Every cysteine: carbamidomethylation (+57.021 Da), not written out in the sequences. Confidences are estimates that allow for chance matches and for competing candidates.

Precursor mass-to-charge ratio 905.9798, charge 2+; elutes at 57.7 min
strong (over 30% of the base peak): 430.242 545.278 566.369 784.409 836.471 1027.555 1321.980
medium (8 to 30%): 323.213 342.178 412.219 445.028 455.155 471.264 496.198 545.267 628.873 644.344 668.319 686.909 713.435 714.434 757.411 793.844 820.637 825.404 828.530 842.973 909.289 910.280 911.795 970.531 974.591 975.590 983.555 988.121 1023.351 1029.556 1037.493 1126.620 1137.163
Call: LCSGPGIVGNVLVDPSAR
Confidence in the match: 0.90
Formula: C77H131N23O25S; Mass error: +2.4 ppm; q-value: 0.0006
Assignments: y4 at 430.242 | y5 at 545.267 | y6 at 644.344 | y7 at 757.411 | b8 at 784.409 | y9 at 970.531 | y10 at 1027.555 | y11 at 1126.620

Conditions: Enzymatic digestion was performed using trypsin. Mass spectrometer: Q Exactive.